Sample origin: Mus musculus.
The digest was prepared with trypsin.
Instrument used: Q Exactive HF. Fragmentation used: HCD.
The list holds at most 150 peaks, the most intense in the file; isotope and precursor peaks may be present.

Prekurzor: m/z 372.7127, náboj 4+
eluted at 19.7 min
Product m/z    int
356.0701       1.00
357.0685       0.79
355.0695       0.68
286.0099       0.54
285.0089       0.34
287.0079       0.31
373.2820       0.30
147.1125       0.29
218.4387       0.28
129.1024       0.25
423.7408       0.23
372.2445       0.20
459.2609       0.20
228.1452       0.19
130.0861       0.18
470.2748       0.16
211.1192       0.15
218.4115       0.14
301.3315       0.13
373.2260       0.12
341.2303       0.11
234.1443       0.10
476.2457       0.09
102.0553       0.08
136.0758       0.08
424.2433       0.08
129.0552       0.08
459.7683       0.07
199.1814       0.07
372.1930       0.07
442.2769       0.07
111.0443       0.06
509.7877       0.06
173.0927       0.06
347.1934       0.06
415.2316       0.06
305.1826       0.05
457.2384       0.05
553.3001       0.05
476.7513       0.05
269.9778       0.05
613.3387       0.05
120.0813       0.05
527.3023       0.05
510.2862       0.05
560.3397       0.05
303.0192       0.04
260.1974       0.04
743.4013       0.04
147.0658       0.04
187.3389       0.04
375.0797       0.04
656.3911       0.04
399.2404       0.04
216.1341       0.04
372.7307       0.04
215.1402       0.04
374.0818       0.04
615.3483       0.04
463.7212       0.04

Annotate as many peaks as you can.
- imm E, 102.0553
- y1-18, 129.1024
- y1-17, 130.0861
- y1, 147.1125
- b2-17, 211.1192
- y2-18, 216.1341
- b2, 228.1452
- y2, 234.1443
- y3, 305.1826
- b3, 341.2303
- y4-18, 415.2316
- y8^2, 423.7408
- y8^2 isotope, 424.2433
- a4, 442.2769
- y9^2, 459.2609
- b4, 470.2748
- y10^2, 509.7877
- y10^2 isotope, 510.2862
- b5-18, 553.3001

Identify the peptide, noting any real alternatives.
  ARLETAVRASQASK [99%]

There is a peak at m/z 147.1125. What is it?
Peak m/z 147.1125 -> y1: the last residue (K), charge 1+.

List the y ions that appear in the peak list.
y1, y2, y3, y8, y9 and y10.

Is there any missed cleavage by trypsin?
Missed sites: 2, after R2 and R8.